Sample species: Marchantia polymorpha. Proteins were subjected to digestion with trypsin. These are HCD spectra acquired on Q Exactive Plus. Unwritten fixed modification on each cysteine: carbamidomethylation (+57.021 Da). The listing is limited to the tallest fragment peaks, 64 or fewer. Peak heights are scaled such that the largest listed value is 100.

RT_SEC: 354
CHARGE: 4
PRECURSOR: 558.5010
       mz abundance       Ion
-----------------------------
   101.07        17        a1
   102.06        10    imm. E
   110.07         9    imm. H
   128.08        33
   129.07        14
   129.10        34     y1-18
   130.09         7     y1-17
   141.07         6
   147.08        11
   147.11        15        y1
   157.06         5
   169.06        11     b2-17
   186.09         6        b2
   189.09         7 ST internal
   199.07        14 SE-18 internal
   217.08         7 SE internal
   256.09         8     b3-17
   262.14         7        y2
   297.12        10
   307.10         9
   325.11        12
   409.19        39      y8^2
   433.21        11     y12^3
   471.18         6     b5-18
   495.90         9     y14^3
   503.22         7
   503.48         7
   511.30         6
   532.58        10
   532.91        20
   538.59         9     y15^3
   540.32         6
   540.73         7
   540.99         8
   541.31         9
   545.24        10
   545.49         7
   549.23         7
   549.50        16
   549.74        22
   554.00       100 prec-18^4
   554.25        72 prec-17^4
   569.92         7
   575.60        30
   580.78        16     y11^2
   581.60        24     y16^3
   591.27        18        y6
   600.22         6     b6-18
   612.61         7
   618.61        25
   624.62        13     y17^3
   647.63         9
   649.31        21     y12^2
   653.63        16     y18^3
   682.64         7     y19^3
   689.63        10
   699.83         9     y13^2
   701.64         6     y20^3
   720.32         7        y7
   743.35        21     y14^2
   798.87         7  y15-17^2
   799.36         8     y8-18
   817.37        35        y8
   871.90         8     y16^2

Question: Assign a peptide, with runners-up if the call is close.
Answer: QGSSEEQSTHSQKPEGGSQDK
ID confidence: high, 99%
Next best: none

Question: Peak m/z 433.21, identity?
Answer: m/z 433.21 represents y12^3, namely the last 12 residues (HSQKPEGGSQDK), charge 3+.

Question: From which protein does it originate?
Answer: Tim44-like domain-containing protein (AXG93_4605s1260, A0A176WM79), residues 57 to 77.